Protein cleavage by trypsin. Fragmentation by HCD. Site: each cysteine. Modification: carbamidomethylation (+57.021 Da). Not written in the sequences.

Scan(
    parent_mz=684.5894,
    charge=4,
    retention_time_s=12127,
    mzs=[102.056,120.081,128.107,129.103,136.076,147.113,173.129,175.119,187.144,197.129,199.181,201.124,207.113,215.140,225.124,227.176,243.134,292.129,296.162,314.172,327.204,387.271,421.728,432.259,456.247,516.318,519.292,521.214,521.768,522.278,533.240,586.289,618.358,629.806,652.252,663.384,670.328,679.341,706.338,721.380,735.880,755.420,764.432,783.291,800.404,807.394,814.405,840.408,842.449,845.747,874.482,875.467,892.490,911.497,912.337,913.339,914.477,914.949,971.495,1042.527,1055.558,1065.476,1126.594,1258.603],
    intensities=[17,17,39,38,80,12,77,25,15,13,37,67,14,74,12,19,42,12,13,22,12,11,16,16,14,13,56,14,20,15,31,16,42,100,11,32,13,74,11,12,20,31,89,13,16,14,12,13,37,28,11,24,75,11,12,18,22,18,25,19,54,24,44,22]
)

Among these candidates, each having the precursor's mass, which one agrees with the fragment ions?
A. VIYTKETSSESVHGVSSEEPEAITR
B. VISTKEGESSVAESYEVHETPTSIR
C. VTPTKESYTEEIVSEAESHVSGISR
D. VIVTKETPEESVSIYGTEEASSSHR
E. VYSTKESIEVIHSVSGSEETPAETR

C, that is, VTPTKESYTEEIVSEAESHVSGISR. The number of matched b and y ions is 2 for A, 2 for B, 18 for C, 2 for D and 1 for E.

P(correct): 0.99
Annotated peaks: y(12)++ = 629.806, imm(Y) = 136.076, a(2)+ = 173.129, y(13)++ = 679.341, EI-CO internal = 215.140, b(2)+ = 201.124, y(5)+ = 519.292, EI internal = 243.134, y(6)+ = 618.358, y(8)+ = 842.449, y(7)+ = 755.420, y(23)+++ = 845.747, y(1)+ = 175.119, y(9)+ = 971.495, y(12)+ = 1258.603, y(14)++ = 735.880, y(10)++ = 521.768, y(10)+ = 1042.527, imm(E) = 102.056, y(4)+ = 432.259, y(11)++ = 586.289, y(8)++ = 421.728, y(15)++ = 800.404, PTKE internal = 456.247, PTK internal = 327.204, EI-H2O internal = 225.124, PTKESY internal = 706.338